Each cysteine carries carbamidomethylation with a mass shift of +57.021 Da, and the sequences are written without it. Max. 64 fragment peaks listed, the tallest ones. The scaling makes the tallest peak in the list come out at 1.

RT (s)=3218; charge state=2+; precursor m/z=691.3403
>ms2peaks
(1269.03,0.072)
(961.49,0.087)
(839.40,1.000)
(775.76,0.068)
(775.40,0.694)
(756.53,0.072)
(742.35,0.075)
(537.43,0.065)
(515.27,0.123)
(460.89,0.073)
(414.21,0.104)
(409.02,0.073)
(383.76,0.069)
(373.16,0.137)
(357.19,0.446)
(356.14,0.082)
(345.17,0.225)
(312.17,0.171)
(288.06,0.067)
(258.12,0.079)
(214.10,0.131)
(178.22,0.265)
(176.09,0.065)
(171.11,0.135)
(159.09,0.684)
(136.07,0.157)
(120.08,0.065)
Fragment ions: 742.35: y6+, 839.40: y7+, 171.11: b2+, 357.19: b3+, 775.40: y7-CH4SO+, 961.49: y8-CH4SO+, 258.12: internal-AW, 345.17: internal-WW-CO, 373.16: internal-WW, 136.07: imm Y, 159.09: imm W
Putative peptide: VAWWPYSVAM(+15.99)R, 0.90
Mods: oxidation on M10
Monoisotopic mass: 1380.6649 Da
Mass error: +0.8 ppm
Matched intensity: 70%
Protein: Short chain dehydrogenase (MSMEG_1011, A0QR74)
Protein positions: 260-270
Species: Mycolicibacterium smegmatis

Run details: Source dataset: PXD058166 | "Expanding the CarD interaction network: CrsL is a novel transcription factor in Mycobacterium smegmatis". The specimen is from Mycolicibacterium smegmatis. Experimental condition: material: cells; genotype: ApeB-FLAG; treatment: anhydrotetracycline induction; dose: 10 ng/mL anhydrotetracycline; time: stationary phase (24 h); medium: Middlebrook 7H9 with 0.2% glycerol and 0.05% Tween 80; extract: anti-FLAG immunoprecipitation eluate. The peptides come from proteins digested with trypsin. Fragment spectra were generated by HCD and measured on Orbitrap Fusion Lumos.